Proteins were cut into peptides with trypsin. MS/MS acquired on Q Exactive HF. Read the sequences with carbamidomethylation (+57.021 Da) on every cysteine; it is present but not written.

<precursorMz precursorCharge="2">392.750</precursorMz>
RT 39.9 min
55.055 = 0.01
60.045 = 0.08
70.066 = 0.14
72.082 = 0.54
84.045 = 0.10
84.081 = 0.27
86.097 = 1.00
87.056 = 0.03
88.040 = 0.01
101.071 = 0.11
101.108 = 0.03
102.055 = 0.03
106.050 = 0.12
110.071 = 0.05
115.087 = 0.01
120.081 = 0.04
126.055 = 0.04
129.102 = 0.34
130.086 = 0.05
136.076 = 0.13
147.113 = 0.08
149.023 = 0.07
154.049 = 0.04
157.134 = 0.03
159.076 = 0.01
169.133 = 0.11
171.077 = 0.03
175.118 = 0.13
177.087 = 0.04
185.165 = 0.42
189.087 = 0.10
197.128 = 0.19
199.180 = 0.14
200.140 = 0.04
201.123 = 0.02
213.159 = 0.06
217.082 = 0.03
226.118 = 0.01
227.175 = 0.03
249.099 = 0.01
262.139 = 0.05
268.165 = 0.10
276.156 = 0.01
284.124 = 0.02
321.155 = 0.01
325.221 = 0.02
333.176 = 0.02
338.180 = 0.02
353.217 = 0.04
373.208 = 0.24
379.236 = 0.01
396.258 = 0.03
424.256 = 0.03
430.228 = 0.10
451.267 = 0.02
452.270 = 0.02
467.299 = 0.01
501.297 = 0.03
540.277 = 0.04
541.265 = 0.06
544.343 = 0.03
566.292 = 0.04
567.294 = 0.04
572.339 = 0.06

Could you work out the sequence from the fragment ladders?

With a charge of 2+, the precursor at m/z 392.750 amounts to 783.485 Da as a neutral molecule.

y series read C-terminus first; origin at water plus a proton (19.018):
y1 106.050: +87.032 = S
y2 177.087: +71.037 = A
y3 276.156: +99.069 = V
y4 373.208: +97.052 = P
y5 501.297: +128.089 = K
y6 572.339: +71.042 = A
Subtracting the last y ion from MH+: 212.15 = a gap that fits L/I + V (order open)

Combined: <212.15>AKPVAS. These steps give only the mass of each gap.

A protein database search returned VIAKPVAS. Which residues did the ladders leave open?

VI weighs 212.152, for the gap of 212.15.
Peptide mass: 783.485 Da (calculated).

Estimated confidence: 0.99
Identified fragments:
60.045	immonium S
70.066	immonium P
72.082	immonium V
84.081	immonium K-NH3
86.097	immonium L/I
88.040	y1-H2O+
101.108	immonium K
106.050	y1+
159.076	y2-H2O+
169.133	int(PV-CO)
177.087	y2+
185.165	a2+
197.128	int(PV)
200.140	int(AK)
213.159	b2+
268.165	int(PVA)
276.156	y3+
325.221	int(KPV)
373.208	y4+
396.258	int(AKPV)
501.297	y5+
572.339	y6+